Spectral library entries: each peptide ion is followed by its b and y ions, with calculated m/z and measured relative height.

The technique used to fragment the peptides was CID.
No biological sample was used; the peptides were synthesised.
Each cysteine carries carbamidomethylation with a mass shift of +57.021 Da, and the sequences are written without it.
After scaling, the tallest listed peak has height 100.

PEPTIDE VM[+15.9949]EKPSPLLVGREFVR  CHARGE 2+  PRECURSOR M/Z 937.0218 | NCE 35
(1698.925,4%) b15
(1599.856,1%) b14
(1497.890,1%) y13
(1452.788,2%) b13
(1369.795,4%) y12
(1323.745,2%) b12
(1272.742,1%) y11
(1185.710,1%) y10
(1167.644,1%) b11
(1110.623,1%) b10
(1088.657,1%) y9
(1011.554,1%) b9
(975.573,1%) y8
(898.470,3%) b8
(887.488,7%) y15++
(862.489,6%) y7
(849.966,2%) b15++
(813.970,11%) y14++
(800.432,1%) b14++
(785.386,1%) b7
(763.421,2%) y6
(749.449,100%) y13++
(726.898,1%) b13++
(706.399,1%) y5
(688.333,1%) b6
(685.401,8%) y12++
(662.376,1%) b12++
(636.875,1%) y11++
(601.301,1%) b5
(593.359,1%) y10++
(555.815,1%) b10++
(550.298,2%) y4
(506.281,1%) b9++
(504.249,1%) b4
(421.256,5%) y3
(376.154,1%) b3
(274.187,1%) y2

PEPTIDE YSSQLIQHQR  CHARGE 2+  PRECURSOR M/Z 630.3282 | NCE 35
(1096.586,2%) y9
(1085.537,12%) b9
(1009.554,12%) y8
(957.479,22%) b8
(922.522,14%) y7
(820.420,7%) b7
(794.463,52%) y6
(692.361,13%) b6
(681.379,90%) y5
(579.277,18%) b5
(568.295,100%) y4
(548.797,37%) y9++
(543.272,4%) b9++
(505.281,73%) y8++
(479.243,3%) b8++
(466.193,7%) b4
(461.764,8%) y7++
(440.236,57%) y3
(397.735,7%) y6++
(341.193,1%) y5++
(338.135,2%) b3
(303.178,26%) y2
(251.103,7%) b2

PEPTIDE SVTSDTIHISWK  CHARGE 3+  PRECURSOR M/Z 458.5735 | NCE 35
(1041.521,1%) b10
(999.526,1%) y8
(884.499,1%) y7
(841.405,1%) b8
(783.451,1%) y6
(704.346,1%) b7
(670.367,1%) y5
(643.841,1%) y11++
(614.304,1%) b11++
(594.306,100%) y10++
(591.262,1%) b6
(543.783,3%) y9++
(533.308,1%) y4
(521.264,1%) b10++
(500.267,2%) y8++
(490.214,1%) b5
(421.206,2%) b8++
(420.224,2%) y3
(392.229,1%) y6++
(375.187,1%) b4
(335.687,2%) y5++
(333.192,5%) y2
(288.155,2%) b3
(267.158,1%) y4++
(187.108,8%) b2
(167.100,1%) y2++
(147.113,1%) y1

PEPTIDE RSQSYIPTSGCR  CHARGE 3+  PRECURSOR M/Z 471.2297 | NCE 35
(1020.511,1%) b9
(933.479,1%) b8
(790.388,1%) y7
(735.378,74%) b6
(677.304,48%) y6
(628.290,3%) y11++
(622.294,39%) b5
(619.285,1%) b11++
(584.774,5%) y10++
(580.251,4%) y5
(539.270,1%) b10++
(520.745,1%) y9++
(510.759,4%) b9++
(479.203,2%) y4
(477.229,1%) y8++
(459.231,33%) b4
(416.719,6%) b7++
(395.697,5%) y7++
(392.171,6%) y3
(372.199,1%) b3
(368.193,53%) b6++
(339.155,100%) y6++
(335.150,2%) y2
(311.651,11%) b5++
(290.629,1%) y5++
(244.140,3%) b2
(240.105,1%) y4++
(230.119,1%) b4++
(196.589,1%) y3++
(175.119,3%) y1
(168.078,1%) y2++

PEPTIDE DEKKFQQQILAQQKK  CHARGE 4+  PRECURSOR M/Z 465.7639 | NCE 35
(1258.679,1%) b10
(1084.647,1%) y9
(956.589,1%) y8
(904.452,1%) b7
(873.007,1%) y14++
(857.468,1%) b14++
(828.530,2%) y7
(808.486,1%) y13++
(793.420,1%) b13++
(776.394,4%) b6
(744.438,9%) y12++
(715.446,19%) y6
(665.362,12%) b11++
(648.335,4%) b5
(629.843,33%) b10++
(606.857,2%) y10++
(602.362,100%) y5
(582.340,2%) y14+++
(573.301,49%) b9++
(542.827,11%) y9++
(531.325,30%) y4
(529.283,3%) b13+++
(516.759,28%) b8++
(501.267,6%) b4
(496.628,21%) y12+++
(486.596,3%) b12+++
(478.798,4%) y8++
(453.930,5%) y11+++
(452.730,15%) b7++
(443.910,6%) b11+++
(414.769,10%) y7++
(403.266,18%) y3
(388.701,4%) b6++
(373.172,33%) b3
(362.221,8%) y9+++
(358.227,17%) y6++
(324.671,1%) b5++
(319.534,1%) y8+++
(302.156,18%) b7+++
(301.685,18%) y5++
(276.848,2%) y7+++
(275.208,5%) y2
(266.166,4%) y4++
(259.469,1%) b6+++
(251.137,1%) b4++
(245.077,17%) b2
(239.154,6%) y6+++
(216.783,17%) b5+++
(202.137,1%) y3++
(201.459,4%) y5+++
(187.090,4%) b3++
(167.760,1%) b4+++
(147.113,5%) y1
(138.108,1%) y2++
(135.094,1%) y3+++

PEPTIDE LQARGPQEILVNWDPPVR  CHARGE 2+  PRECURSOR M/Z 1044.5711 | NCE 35
(1914.023,1%) b17
(1846.992,1%) y16
(1717.902,1%) b15
(1620.849,100%) b14
(1619.854,1%) y14
(1562.833,1%) y13
(1505.822,1%) b13
(1465.780,1%) y12
(1337.721,1%) y11
(1319.743,1%) b12
(1208.679,1%) y10
(1205.700,1%) b11
(1106.632,1%) b10
(1095.595,1%) y9
(993.548,1%) b9
(988.029,1%) y17++
(982.510,1%) y8
(957.515,1%) b17++
(924.000,1%) y16++
(888.481,1%) y15++
(883.442,1%) y7
(880.464,2%) b8
(859.455,1%) b15++
(810.431,1%) y14++
(781.920,1%) y13++
(769.399,1%) y6
(753.415,1%) b13++
(751.421,1%) b7
(733.394,1%) y12++
(669.364,1%) y11++
(660.375,1%) b12++
(623.362,1%) b6
(603.354,1%) b11++
(583.320,1%) y5
(548.301,1%) y9++
(526.310,1%) b5
(497.277,1%) b9++
(469.288,3%) b4
(468.293,43%) y4
(371.240,1%) y3
(313.187,1%) b3

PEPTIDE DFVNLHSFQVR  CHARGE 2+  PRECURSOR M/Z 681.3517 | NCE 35
(1187.584,6%) b10
(1099.601,4%) y9
(1088.516,4%) b9
(1000.532,29%) y8
(960.457,2%) b8
(886.489,22%) y7
(813.389,8%) b7
(773.405,100%) y6
(726.357,18%) b6
(636.346,67%) y5
(623.838,64%) y10++
(594.296,1%) b10++
(589.298,16%) b5
(550.304,35%) y9++
(549.314,18%) y4
(500.770,24%) y8++
(476.214,8%) b4
(443.748,3%) y7++
(407.198,1%) b7++
(402.246,7%) y3
(387.206,7%) y6++
(362.171,8%) b3
(274.187,3%) y2
(263.103,15%) b2

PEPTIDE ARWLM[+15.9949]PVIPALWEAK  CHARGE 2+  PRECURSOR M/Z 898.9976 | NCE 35
(1650.882,17%) b14
(1579.845,43%) b13
(1569.850,6%) y13
(1450.803,24%) b12
(1383.771,3%) y12
(1270.686,7%) y11
(1264.724,41%) b11
(1151.639,15%) b10
(1123.651,35%) y10
(1080.602,1%) b9
(1026.598,5%) y9
(983.549,100%) b8
(927.530,10%) y8
(870.465,34%) b7
(863.479,11%) y14++
(825.945,26%) b14++
(814.446,95%) y7
(790.426,19%) b13++
(785.429,9%) y13++
(771.397,10%) b6
(725.905,16%) b12++
(717.393,7%) y6
(692.389,3%) y12++
(674.344,28%) b5
(646.356,15%) y5
(635.847,3%) y11++
(632.865,3%) b11++
(576.323,4%) b10++
(562.329,6%) y10++
(533.272,18%) y4
(527.309,7%) b4
(492.278,3%) b8++
(464.269,1%) y8++
(414.225,3%) b3
(407.727,1%) y7++
(347.193,5%) y3

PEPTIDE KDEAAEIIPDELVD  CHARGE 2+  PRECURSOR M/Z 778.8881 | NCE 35
(1428.674,1%) y13
(1324.663,8%) b12
(1313.647,1%) y12
(1211.579,3%) b11
(1184.604,1%) y11
(1113.567,1%) y10
(1082.536,1%) b10
(1042.530,4%) y9
(967.509,1%) b9
(913.488,6%) y8
(870.457,100%) b8
(800.404,34%) y7
(757.373,42%) b7
(712.369,30%) b13++
(687.320,92%) y6
(662.835,21%) b12++
(644.289,6%) b6
(606.293,6%) b11++
(590.267,1%) y5
(515.246,4%) b5
(484.258,1%) b9++
(475.240,1%) y4
(444.209,1%) b4
(435.732,1%) b8++
(379.190,1%) b7++
(373.172,1%) b3
(346.197,1%) y3
(244.129,1%) b2
(233.113,1%) y2

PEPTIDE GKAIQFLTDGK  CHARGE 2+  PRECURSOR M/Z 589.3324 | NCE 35
(1031.552,11%) b10
(992.541,98%) y9
(974.531,100%) b9
(921.504,46%) y8
(859.504,30%) b8
(808.420,64%) y7
(758.456,28%) b7
(680.361,58%) y6
(645.372,11%) b6
(560.822,8%) y10++
(533.293,23%) y5
(516.280,5%) b10++
(498.303,14%) b5
(496.774,3%) y9++
(487.769,1%) b9++
(461.256,2%) y8++
(430.255,1%) b8++
(420.209,32%) y4
(404.714,1%) y7++
(370.245,25%) b4
(323.190,2%) b6++
(319.161,32%) y3
(267.150,1%) y5++
(257.161,12%) b3
(204.134,42%) y2
(186.124,30%) b2

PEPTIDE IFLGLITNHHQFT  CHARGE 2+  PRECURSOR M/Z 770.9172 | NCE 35
(1427.743,1%) y12
(1280.675,7%) y11
(1274.700,2%) b11
(1167.591,15%) y10
(1146.642,17%) b10
(1110.569,5%) y9
(1009.583,5%) b9
(997.485,28%) y8
(884.401,34%) y7
(872.524,1%) b8
(783.353,6%) y6
(758.481,2%) b7
(714.375,10%) y12++
(711.388,100%) b12++
(669.310,7%) y5
(657.433,8%) b6
(640.841,34%) y11++
(637.854,66%) b11++
(584.299,11%) y10++
(573.825,2%) b10++
(555.788,1%) y9++
(544.349,15%) b5
(532.251,6%) y4
(499.246,6%) y8++
(431.265,8%) b4
(395.193,2%) y3
(374.244,1%) b3
(267.134,1%) y2
(261.160,5%) b2

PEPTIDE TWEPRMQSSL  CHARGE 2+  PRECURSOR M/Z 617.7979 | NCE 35
(1133.541,1%) y9
(1103.494,1%) b9
(1016.462,7%) b8
(947.461,76%) y8
(929.430,17%) b7
(818.419,100%) y7
(801.371,6%) b6
(721.366,2%) y6
(670.331,2%) b5
(567.274,5%) y9++
(565.265,3%) y5
(552.251,17%) b9++
(514.230,2%) b4
(508.735,3%) b8++
(474.234,2%) y8++
(465.219,2%) b7++
(434.225,1%) y4
(417.177,22%) b3
(409.713,1%) y7++
(401.189,1%) b6++
(361.187,1%) y6++
(306.166,3%) y3
(288.134,46%) b2
(219.134,2%) y2

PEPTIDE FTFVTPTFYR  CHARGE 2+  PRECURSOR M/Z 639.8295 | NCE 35
(1131.583,1%) y9
(1104.540,1%) b9
(1030.536,46%) y8
(941.477,2%) b8
(883.467,34%) y7
(794.408,1%) b7
(784.399,100%) y6
(693.361,1%) b6
(683.351,87%) y5
(596.308,27%) b5
(586.298,2%) y4
(566.295,3%) y9++
(515.771,24%) y8++
(495.260,31%) b4
(485.251,1%) y3
(442.237,1%) y7++
(396.192,13%) b3
(392.703,2%) y6++
(342.179,1%) y5++
(338.182,3%) y2
(249.123,11%) b2

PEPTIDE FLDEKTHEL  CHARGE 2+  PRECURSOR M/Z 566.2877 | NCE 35
(1000.473,2%) b8
(984.500,5%) y8
(871.431,100%) b7
(871.416,100%) y7
(756.389,18%) y6
(734.372,5%) b6
(633.324,3%) b5
(627.346,14%) y5
(505.229,8%) b4
(500.740,100%) b8++
(499.251,18%) y4
(492.753,18%) y8++
(436.219,38%) b7++
(436.211,38%) y7++
(398.203,8%) y3
(378.698,2%) y6++
(376.187,16%) b3
(317.166,1%) b5++
(261.160,24%) b2
(261.145,24%) y2
(250.129,1%) y4++